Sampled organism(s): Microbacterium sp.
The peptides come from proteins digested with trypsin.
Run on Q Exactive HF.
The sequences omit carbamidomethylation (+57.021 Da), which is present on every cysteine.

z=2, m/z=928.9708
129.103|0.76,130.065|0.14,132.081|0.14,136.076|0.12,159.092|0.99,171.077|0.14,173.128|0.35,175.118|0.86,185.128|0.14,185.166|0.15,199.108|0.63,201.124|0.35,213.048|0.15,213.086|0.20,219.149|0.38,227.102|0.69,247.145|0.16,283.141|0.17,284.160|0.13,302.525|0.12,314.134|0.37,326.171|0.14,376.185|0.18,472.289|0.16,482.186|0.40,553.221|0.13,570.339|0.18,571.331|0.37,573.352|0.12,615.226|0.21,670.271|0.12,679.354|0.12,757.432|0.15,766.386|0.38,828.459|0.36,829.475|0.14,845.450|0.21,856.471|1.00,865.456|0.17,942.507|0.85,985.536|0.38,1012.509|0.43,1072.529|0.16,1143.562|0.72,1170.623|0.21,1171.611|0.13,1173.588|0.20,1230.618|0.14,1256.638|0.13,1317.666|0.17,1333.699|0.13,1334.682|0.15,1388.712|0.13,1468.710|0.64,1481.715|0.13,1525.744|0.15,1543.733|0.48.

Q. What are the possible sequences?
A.
1. LSTSPDIMFVSGQTAFR 0.90

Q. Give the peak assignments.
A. 173.128 is a2, 175.118 is y1, 201.124 is b2, 284.160 is b3-H2O, 326.171 is PDI internal, 679.354 is y6, 766.386 is y7, 865.456 is y8, 1012.509 is y9, 1143.562 is y10, 1256.638 is y11, 1468.710 is y13